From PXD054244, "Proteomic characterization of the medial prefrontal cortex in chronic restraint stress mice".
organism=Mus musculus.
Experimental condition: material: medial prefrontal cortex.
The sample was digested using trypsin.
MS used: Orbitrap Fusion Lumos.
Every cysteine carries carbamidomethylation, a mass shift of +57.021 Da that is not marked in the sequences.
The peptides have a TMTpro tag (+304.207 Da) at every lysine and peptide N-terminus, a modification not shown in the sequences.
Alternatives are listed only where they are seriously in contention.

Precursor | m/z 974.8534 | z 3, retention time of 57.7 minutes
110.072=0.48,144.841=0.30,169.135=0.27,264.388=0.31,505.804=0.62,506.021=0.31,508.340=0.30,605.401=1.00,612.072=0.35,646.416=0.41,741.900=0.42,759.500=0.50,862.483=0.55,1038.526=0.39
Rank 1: VELLHNIDQDFFDGLPCPGK, probability 0.90
Modified residues: only the fixed ones
Elemental formula: C120[13C]14H206N28[15N]4O38S
Calculated mass: 2921.5243 Da
Share of listed intensity explained: 62%
Protein match: Arylsulfatase B (Arsb, P50429)
Position in protein: 390-409
Species: Mus musculus
Measured neutral mass: 2921.538 Da
Order not fixed by the main ion series: V1-L3, H5-N6, I7-L15, P16-C17, G19-K20
Annotated peaks:
110.072=0.48 "immonium H",144.841=0.30 "unassigned",169.135=0.27 "unassigned",264.388=0.31 "unassigned",505.804=0.62 "b6(2+)",506.021=0.31 "unassigned",508.340=0.30 "y2",605.401=1.00 "y3",612.072=0.35 "unassigned",646.416=0.41 "b3",741.900=0.42 "unassigned",759.500=0.50 "b4",862.483=0.55 "y5",1038.526=0.39 "unassigned"